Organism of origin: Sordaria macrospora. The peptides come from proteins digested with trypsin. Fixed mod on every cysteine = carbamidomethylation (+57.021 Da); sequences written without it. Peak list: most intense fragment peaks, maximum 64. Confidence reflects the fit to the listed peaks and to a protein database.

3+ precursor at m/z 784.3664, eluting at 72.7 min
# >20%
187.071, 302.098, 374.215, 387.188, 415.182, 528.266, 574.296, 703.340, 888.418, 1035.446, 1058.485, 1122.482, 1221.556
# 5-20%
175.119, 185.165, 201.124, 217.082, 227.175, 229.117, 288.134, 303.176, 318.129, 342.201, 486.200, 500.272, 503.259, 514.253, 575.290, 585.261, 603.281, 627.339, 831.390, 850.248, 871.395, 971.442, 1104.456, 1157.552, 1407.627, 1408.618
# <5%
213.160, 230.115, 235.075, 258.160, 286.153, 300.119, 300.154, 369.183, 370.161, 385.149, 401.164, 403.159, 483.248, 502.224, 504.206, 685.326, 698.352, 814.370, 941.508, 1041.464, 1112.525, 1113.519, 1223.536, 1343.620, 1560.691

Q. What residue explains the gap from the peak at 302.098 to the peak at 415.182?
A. Spacing 113.084 -> leucine or isoleucine (L/I), residue mass 113.084.

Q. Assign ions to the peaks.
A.
y1 +R	175.119
y2 +Q	303.176
y3 +A	374.215
y4 +E	503.259
y5 +A	574.296
y6 +E	703.340
y7 +Q	831.390
y8 +G	888.418
y9 +M(ox)	1035.446
y10 +S	1122.482
y11 +V	1221.556
y12 +W	1407.627
b2 +DA	187.071
b3 +D	302.098
b4 +I	415.182
b5 +L	528.266
b6 +V	627.339
y2-NH3	286.153
y6-H2O	685.326
y7-NH3	814.370
y8-NH3	871.395
y10-CH4SO	1058.485
y10-H2O	1104.456
y11-CH4SO	1157.552
b10-H2O	1112.525
a4	387.188
a5	500.272
internal LV-CO	185.165
internal VT	201.124
internal LV	213.160
internal TD	217.082
internal IL	227.175
internal DI	229.117
internal SM(ox)	235.075
internal TW	288.134
internal TDT-H2O	300.119
internal ADI	300.154
internal TDT	318.129
internal DIL	342.201
internal DTW-H2O	385.149
internal EAEA	401.164
internal DTW	403.159
internal TDTW	504.206
b10-H2O M+1	1113.519
y12 M+1	1408.618

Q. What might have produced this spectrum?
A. {"DADILVTDTWVSM(ox)GQEAEAQR": 0.99}

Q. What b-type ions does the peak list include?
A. b2, b3, b4, b5 and b6.